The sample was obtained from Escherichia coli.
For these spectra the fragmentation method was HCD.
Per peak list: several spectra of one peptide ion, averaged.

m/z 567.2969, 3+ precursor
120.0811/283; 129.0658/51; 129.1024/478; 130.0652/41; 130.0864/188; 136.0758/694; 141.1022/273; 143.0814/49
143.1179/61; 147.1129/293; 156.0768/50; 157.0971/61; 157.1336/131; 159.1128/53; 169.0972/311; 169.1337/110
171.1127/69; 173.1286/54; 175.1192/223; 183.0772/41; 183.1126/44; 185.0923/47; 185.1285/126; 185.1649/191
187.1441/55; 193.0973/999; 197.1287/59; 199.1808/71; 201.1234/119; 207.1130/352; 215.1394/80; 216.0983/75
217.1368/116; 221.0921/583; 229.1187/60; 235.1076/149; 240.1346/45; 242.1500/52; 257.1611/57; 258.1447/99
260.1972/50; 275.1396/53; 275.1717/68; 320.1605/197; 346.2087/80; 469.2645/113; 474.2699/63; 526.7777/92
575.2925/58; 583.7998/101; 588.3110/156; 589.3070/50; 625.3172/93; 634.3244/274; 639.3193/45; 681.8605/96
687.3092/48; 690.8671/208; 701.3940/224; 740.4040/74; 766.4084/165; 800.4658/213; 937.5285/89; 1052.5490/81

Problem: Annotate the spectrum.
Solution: 147.1129 y1 +K | 275.1717 y2 +Q | 346.2087 y3 +A | 474.2699 y4 +Q | 588.3110 y5 +N | 701.3940 y6 +I | 800.4658 y7 +V | 937.5285 y8 +H | 469.2645 y8²⁺ | 1052.5490 y9 +N[+0.9840] | 526.7777 y9²⁺ | 583.7998 y10²⁺ +N | 634.3244 y11²⁺ +T | 690.8671 y12²⁺ +L | 740.4040 y13²⁺ +V | 221.0921 b2 +GY | 320.1605 b3 +V | 129.1024 y1-H2O | 130.0864 y1-NH3 | 257.1611 y2-H2O | 258.1447 y2-NH3 | 575.2925 y10-NH3²⁺ | 625.3172 y11-H2O²⁺ | 681.8605 y12-H2O²⁺ | 193.0973 a2 | 187.1441 LT-CO internal | 197.1287 LT-H2O internal | 215.1394 LT internal | 216.0983 TN internal | 136.0758 imm. Y | 589.3070 y5 isotope

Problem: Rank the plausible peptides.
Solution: GYVLTNN[+0.9840]HVINQAQK
Certainty: good
Other contenders: GYVLTN[+0.9840]NHVINQAQK - speculative
Too few site-determining ions to place the modification firmly.